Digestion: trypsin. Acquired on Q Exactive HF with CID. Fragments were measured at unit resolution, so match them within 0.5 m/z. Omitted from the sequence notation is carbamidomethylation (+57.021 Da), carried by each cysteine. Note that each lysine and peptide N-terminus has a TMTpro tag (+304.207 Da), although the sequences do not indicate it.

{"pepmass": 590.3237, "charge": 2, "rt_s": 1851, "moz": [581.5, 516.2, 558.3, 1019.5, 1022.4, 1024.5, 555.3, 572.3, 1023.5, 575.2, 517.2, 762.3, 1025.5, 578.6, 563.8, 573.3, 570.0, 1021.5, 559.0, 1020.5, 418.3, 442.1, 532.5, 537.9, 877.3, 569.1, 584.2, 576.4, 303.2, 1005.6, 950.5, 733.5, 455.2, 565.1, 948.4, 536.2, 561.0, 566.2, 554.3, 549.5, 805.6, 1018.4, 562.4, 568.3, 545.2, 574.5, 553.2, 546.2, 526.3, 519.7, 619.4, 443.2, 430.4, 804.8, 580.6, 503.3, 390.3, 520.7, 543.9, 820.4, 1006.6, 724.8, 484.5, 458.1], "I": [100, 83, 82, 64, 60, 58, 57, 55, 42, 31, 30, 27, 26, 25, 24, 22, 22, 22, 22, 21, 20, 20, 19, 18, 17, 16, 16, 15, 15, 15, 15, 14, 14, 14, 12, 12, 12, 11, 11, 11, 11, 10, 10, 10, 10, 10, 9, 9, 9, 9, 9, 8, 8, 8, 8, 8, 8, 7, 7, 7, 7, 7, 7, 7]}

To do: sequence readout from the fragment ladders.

Taking the precursor at m/z 590.3237 with its charge of 2+, we get a neutral mass of 1178.633 Da.

b series, N-terminal end first, starting from the mass of a proton (1.007):
b1 418.3: +417.3 = L/I with the terminal +304.21
b2 532.5: +114.2 = N
b3 619.4: +86.9 = S
b4 733.5: +114.1 = N
b5 820.4: +86.9 = S
b6 877.3: +56.9 = G
b7 948.4: +71.1 = A
b8 1005.6: +57.2 = G
Mass difference, last b ion to MH+ minus H2O: 156.0 = R

Match = LNSNSGAGR, mass (calc.) = 1178.633 Da. The mass differences alone cannot distinguish L from I.

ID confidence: almost certain
Annotated peaks: y3 = 303.2 | a1 = 390.3 | b1 = 418.3 | b2 = 532.5 | precursor-H2O++ = 581.5 | b3 = 619.4 | b4 = 733.5 | y8 = 762.3 | b5 = 820.4 | b6 = 877.3 | b7 = 948.4 | b8 = 1005.6 | b8 13C = 1006.6